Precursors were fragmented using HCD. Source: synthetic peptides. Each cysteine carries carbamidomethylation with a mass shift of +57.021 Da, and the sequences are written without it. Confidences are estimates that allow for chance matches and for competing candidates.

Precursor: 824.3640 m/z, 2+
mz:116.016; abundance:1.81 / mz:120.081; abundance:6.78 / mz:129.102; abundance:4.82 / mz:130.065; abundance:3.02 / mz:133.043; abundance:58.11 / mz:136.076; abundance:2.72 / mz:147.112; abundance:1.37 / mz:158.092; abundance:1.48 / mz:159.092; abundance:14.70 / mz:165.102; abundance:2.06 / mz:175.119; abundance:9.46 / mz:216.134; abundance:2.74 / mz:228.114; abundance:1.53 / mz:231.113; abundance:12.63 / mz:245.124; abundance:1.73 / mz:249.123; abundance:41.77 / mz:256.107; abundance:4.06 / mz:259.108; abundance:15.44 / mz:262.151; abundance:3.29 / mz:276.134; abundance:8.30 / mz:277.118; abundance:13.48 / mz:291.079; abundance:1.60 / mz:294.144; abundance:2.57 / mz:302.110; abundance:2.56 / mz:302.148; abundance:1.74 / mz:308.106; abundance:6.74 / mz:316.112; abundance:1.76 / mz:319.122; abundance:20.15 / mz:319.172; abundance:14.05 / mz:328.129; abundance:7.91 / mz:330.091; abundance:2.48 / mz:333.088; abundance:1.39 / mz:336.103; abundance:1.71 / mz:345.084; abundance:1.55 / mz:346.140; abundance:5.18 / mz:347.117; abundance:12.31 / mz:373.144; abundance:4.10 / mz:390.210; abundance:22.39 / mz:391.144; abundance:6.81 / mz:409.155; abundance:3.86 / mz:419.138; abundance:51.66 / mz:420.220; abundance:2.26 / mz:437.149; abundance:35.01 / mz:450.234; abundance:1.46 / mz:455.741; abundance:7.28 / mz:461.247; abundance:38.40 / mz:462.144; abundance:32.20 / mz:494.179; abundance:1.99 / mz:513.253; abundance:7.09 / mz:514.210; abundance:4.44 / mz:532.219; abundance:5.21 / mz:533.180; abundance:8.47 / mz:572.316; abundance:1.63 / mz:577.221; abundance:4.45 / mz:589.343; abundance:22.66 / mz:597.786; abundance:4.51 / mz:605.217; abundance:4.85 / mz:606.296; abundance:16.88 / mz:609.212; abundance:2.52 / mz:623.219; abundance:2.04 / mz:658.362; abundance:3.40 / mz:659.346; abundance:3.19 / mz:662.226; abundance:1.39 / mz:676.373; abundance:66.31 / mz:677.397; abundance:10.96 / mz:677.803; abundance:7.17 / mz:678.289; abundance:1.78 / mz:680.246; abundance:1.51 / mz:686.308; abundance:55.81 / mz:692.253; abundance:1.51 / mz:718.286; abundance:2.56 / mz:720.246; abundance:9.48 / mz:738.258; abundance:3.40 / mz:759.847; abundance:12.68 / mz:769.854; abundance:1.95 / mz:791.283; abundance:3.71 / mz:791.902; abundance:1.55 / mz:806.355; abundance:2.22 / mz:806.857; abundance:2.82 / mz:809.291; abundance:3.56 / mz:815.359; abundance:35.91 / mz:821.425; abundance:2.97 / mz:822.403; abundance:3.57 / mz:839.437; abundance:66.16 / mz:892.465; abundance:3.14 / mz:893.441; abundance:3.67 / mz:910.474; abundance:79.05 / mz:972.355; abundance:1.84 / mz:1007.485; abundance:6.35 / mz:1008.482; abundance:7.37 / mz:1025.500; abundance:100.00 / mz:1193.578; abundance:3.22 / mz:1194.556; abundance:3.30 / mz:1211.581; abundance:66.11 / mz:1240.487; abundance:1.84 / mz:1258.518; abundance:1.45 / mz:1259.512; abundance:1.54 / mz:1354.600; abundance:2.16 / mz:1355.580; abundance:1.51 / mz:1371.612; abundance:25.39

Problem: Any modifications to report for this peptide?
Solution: No, there is none to report.

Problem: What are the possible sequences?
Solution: EFCWDAYSKAAGSR
How sure: 99%

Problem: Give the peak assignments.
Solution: 175.119 is y(1) | 262.151 is y(2) | 319.172 is y(3) | 390.210 is y(4) | 461.247 is y(5) | 589.343 is y(6) | 676.373 is y(7) | 839.437 is y(8) | 420.220 is y(8)++ | 910.474 is y(9) | 455.741 is y(9)++ | 1025.500 is y(10) | 513.253 is y(10)++ | 1211.581 is y(11) | 606.296 is y(11)++ | 1371.612 is y(12) | 686.308 is y(12)++ | 759.847 is y(13)++ | 277.118 is b(2) | 437.149 is b(3) | 738.258 is b(5) | 809.291 is b(6) | 972.355 is b(7) | 1258.518 is b(10) | 158.092 is y(1)-NH3 | 245.124 is y(2)-NH3 | 302.148 is y(3)-NH3 | 572.316 is y(6)-NH3 | 658.362 is y(7)-H2O | 659.346 is y(7)-NH3 | 821.425 is y(8)-H2O | 822.403 is y(8)-NH3 | 892.465 is y(9)-H2O | 893.441 is y(9)-NH3 | 1007.485 is y(10)-H2O | 1008.482 is y(10)-NH3 | 1193.578 is y(11)-H2O | 1194.556 is y(11)-NH3 | 597.786 is y(11)-NH3++ | 259.108 is b(2)-H2O | 419.138 is b(3)-H2O | 605.217 is b(4)-H2O | 720.246 is b(5)-H2O | 791.283 is b(6)-H2O | 249.123 is a(2) | 409.155 is a(3) | 815.359 is precursor-H2O++ | 216.134 is internal-SK | 308.106 is internal-FC | 319.122 is internal-CW-CO | 347.117 is internal-CW | 450.234 is internal-AYSK | 462.144 is internal-CWD | 533.180 is internal-CWDA | 609.212 is internal-FCWD | 120.081 is Imm-F | 133.043 is Imm-C(cam) | 136.076 is Imm-Y | 159.092 is Imm-W | 1259.512 is b(10) 13C